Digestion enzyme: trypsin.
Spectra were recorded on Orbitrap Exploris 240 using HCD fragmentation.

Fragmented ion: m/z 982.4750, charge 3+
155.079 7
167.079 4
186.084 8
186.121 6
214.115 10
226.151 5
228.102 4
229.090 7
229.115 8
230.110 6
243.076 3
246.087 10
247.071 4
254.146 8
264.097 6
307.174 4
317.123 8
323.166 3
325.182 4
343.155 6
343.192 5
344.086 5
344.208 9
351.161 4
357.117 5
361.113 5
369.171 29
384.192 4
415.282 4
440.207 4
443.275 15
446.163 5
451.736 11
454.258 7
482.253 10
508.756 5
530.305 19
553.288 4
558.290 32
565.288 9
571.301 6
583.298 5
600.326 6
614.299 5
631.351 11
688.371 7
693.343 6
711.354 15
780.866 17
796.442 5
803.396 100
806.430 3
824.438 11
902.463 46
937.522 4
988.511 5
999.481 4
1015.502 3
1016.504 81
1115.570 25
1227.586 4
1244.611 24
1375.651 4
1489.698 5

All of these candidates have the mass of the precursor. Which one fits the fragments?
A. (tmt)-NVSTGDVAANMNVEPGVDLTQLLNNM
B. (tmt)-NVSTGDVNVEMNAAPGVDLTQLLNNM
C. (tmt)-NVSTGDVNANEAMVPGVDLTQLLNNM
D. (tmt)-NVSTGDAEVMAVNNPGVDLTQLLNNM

Option B.

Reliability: very strong, 99%
Ion assignments:
int PG	155.08
int NA	186.08
int VN-28	186.12
int VN	214.12
int NN	229.09
int VE	229.12
int TQ	230.11
y2-18	246.09
y2-17	247.07
int PGV	254.15
y2	264.10
int MNA	317.12
int APGV	325.18
int NVE	343.16
int LTQ	343.19
b1	344.21
y3-17	361.11
int PGVD	369.17
a2	415.28
b2	443.28
int EMNA	446.16
int PGVDL	482.25
b3	530.31
int PGVDLT	583.30
b4	631.35
b5	688.37
b6	803.40
b7	902.46
a8	988.51
b8-17	999.48
b8	1016.50
b9	1115.57
b10-17	1227.59
b10	1244.61
b11	1375.65
b12	1489.70